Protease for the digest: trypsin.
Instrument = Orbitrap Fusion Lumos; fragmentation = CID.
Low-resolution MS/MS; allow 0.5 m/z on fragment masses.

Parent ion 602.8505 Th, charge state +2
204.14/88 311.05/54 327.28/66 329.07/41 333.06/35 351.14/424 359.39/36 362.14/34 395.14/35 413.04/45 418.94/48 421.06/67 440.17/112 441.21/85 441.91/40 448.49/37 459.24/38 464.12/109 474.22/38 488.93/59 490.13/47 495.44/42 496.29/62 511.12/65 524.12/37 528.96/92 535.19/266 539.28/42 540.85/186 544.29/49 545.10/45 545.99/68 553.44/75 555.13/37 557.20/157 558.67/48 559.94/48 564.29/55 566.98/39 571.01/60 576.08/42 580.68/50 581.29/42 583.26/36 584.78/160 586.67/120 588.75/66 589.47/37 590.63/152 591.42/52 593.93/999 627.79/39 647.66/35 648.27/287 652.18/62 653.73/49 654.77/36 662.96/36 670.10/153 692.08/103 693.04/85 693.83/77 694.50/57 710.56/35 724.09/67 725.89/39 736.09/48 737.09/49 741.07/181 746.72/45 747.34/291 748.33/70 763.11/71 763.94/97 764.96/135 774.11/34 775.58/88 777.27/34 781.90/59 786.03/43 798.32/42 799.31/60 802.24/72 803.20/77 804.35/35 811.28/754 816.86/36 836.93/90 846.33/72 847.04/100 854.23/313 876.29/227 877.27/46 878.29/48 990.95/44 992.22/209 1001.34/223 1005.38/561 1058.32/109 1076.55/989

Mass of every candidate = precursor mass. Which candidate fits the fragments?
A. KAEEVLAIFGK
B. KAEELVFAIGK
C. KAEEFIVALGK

A. Matched b and y fragment ions: 17 for A, 12 for B and 10 for C.

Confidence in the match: 0.99
Assignments: 204.14: y2+ | 311.05: b3-H2O+ | 329.07: b3+ | 333.06: y3-H2O+ | 351.14: y3+ | 440.17: b4-H2O+ | 464.12: y4+ | 535.19: y5+ | 557.20: b5+ | 593.93: p-H2O++ | 648.27: y6+ | 652.18: b6-H2O+ | 670.10: b6+ | 741.07: b7+ | 747.34: y7+ | 748.33: y7+ isotope | 854.23: b8+ | 876.29: y8+ | 877.27: y8+ isotope | 1001.34: b9+ | 1005.38: y9+ | 1058.32: b10+ | 1076.55: y10+